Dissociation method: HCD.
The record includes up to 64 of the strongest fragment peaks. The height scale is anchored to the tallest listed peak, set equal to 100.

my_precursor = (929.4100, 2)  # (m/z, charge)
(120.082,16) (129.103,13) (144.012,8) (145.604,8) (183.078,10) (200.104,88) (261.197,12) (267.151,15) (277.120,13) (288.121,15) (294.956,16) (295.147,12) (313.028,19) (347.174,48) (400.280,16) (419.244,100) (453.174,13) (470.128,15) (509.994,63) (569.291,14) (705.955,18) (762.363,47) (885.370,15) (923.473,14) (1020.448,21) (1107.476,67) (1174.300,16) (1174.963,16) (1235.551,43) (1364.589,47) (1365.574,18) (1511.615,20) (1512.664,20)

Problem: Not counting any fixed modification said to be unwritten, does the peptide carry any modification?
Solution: No, none to report.

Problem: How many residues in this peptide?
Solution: 16 amino acid residues.

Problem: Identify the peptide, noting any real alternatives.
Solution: AQFFEQSEEGGNDPFR, probability 99%

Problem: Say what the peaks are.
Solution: 419.244 (y3), 762.363 (y7), 1020.448 (y9), 1107.476 (y10), 1235.551 (y11), 1364.589 (y12), 200.104 (b2), 347.174 (b3), 885.370 (y15-NH3++), 183.078 (b2-NH3), 267.151 (int. FF-CO), 277.120 (int. FE), 295.147 (int. FF), 120.082 (Imm-F)

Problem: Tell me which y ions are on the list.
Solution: y3, y7, y9, y10, y11 and y12.

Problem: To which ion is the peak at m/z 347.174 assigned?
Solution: Ion b3 is the peak at m/z 347.174: the first 3 residues (AQF), charge 1+.

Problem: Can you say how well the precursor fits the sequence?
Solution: Compared with the calculated m/z (929.4056), the error amounts to +4.8 ppm.